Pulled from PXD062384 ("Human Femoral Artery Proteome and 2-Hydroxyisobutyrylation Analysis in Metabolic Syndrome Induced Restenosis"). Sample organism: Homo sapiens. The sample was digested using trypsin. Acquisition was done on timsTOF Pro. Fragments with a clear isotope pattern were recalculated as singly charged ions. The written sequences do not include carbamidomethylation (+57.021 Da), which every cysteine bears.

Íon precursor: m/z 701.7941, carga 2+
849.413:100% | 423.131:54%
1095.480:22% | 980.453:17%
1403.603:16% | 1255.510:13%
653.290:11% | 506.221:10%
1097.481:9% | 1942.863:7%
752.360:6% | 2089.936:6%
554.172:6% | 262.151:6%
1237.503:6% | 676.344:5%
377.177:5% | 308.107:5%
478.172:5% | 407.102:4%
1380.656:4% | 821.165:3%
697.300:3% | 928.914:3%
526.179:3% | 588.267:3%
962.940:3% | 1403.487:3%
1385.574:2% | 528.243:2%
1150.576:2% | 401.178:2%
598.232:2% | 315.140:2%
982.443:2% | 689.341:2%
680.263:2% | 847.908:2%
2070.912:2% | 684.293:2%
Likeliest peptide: FCDMPVFEN[Deamidated]SR
Certainty: 0.99
PTMs: deamidation on N9 | Formula: C60H87N15O20S2 | Calculated monoisotopic mass: 1401.5693 Da | Matched intensity: 73% | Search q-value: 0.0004 | Protein: Complement factor H-related protein 4 (CFHR4, Q92496) | Observed mass: 1401.574 Da | Residues whose order the peaks leave open: S10-R11
What each peak is: 262.151: y2, 377.177: y3, 506.221: y4, 653.290: y5, 752.360: y6, 849.413: y7, 980.453: y8, 1095.480: y9, 1255.510: y10, 308.107: b2, 423.131: b3, 554.172: b4, 1237.503: y10-H2O, 526.179: a4, 588.267: int PVFEN[Deamidated]